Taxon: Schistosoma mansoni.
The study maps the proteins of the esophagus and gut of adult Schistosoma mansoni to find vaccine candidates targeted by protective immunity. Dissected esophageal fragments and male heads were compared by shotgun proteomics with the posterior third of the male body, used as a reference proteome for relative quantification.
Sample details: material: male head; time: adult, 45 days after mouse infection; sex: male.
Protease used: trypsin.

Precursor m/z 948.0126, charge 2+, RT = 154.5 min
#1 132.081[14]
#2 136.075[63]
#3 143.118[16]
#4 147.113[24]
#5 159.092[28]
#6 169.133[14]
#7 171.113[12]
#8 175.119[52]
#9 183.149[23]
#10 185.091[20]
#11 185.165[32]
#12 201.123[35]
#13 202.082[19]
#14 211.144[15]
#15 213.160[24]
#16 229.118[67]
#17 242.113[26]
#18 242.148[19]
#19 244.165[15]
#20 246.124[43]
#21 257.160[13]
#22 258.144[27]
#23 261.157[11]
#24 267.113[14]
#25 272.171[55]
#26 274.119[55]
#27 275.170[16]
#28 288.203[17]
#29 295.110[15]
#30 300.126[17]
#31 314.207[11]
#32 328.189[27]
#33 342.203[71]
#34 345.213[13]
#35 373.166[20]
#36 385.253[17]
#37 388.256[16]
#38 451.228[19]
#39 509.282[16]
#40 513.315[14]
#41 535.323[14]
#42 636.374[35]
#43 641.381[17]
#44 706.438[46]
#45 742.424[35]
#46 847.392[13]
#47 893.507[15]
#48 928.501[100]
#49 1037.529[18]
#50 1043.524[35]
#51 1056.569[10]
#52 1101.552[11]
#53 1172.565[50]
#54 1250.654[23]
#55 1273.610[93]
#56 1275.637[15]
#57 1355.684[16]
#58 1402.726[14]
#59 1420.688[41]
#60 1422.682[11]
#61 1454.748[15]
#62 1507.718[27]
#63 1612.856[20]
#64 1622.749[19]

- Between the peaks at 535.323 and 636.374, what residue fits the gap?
  The spacing of 101.051 matches threonine (T), whose residue mass is 101.048.

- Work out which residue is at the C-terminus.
  Lysine [K].

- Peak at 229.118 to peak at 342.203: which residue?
  The residue matching the gap of 113.085 is leucine or isoleucine (L/I), residue mass 113.084.

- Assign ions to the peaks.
    147.113 y1 +K
  275.170 y2 +Q
  388.256 y3 +I
  535.323 y4 +F
  636.374 y5 +T
  893.507 y8 +SAV
  1056.569 y9 +Y
  1355.684 y12 +NNA
  1454.748 y13 +V
  229.118 b2 +LD
  342.203 b3 +I
  257.160 y2-H2O
  258.144 y2-NH3
  201.123 a2
  314.207 a3
  328.189 DIV internal
  136.075 Y immonium

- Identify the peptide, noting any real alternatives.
  LDIVVNNAYSAVTFIQK
ID confidence: 99%
Lower-ranked matches: none found
Probably co-isolated: SWNSFTEDWTQQLPR, charge 2, m/z 947.94; its peaks: y1 175.119, y2 272.171, b2 274.119, y3 385.253, y4 513.315, y7 928.501, y8 1043.524, y9 1172.565, y10 1273.610, y11 1420.688, y12 1507.718